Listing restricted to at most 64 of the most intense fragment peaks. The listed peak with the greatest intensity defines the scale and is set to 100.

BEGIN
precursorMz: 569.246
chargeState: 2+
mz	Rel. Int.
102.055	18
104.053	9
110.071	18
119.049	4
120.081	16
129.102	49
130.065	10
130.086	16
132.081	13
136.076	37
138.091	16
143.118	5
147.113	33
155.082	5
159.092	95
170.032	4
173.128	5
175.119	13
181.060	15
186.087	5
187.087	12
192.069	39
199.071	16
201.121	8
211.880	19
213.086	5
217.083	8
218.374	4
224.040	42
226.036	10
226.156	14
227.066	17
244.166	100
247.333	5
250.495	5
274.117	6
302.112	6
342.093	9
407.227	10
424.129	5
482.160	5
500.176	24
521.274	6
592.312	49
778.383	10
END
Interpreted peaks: 147.113 (y1 +K), 244.166 (y2 +P), 407.227 (y3 +Y), 521.274 (y4 +N), 592.312 (y5 +A), 778.383 (y6 +W), 129.102 (y1-H2O), 130.086 (y1-NH3), 226.156 (y2-H2O), 227.066 (b2-H2O), 342.093 (b3-H2O), 102.055 (a1), 217.083 (a2), 186.087 (AN internal), 274.117 (DW-CO internal), 302.112 (DW internal), 136.076 (immonium Y), 159.092 (immonium W)
Candidate: EDDWANYPK
Estimated confidence: 0.99
Modified residues: none
Theoretical neutral mass: 1136.4775 Da
Intensity explained: 60%
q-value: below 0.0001
Protein match: Galactokinase (galK, P39574)
Residues: 88-96
Residues whose order the peaks leave open: E1-D3

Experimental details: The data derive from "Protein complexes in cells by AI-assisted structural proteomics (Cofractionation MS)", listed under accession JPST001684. Sample from Bacillus subtilis subsp. subtilis str. 168. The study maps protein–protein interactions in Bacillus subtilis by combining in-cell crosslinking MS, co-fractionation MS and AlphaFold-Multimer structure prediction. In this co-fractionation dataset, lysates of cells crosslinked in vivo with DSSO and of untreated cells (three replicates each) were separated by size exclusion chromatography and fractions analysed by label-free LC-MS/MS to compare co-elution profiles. Sample conditions: strain: 168. The enzyme used for digestion was trypsin. Acquisition was done on Q Exactive.